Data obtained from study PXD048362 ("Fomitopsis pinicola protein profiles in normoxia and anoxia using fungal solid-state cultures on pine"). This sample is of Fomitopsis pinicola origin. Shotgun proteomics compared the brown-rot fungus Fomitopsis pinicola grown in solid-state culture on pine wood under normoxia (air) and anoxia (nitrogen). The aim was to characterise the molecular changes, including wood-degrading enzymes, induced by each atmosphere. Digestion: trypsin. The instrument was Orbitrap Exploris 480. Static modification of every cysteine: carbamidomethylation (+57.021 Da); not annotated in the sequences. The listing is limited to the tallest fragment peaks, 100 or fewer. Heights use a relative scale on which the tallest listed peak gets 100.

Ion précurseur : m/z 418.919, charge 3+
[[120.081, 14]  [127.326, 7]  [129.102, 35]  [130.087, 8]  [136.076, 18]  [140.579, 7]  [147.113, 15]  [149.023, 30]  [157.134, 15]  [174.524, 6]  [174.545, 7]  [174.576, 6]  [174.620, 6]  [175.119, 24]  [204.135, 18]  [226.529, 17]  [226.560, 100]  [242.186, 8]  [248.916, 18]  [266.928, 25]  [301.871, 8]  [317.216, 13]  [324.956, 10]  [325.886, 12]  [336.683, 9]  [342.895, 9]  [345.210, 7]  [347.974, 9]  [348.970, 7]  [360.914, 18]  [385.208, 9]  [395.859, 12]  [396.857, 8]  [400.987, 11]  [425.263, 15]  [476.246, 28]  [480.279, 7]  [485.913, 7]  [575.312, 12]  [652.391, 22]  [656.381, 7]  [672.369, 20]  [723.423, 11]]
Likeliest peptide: LKEVLPVSNQK 99%
Modifications: none
Molecular formula: C56H99N15O17
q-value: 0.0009
Protein match: Autophagy-related protein 27 (FOMPIDRAFT_1116252, S8FZ69)
Annotation: 147.11 -> y1 +K, 476.25 -> y4 +SNQ, 575.31 -> y5 +V, 672.37 -> y6 +P, 336.68 -> y6²⁺, 242.19 -> b2 +LK, 129.10 -> y1-H2O, 130.09 -> y1-NH3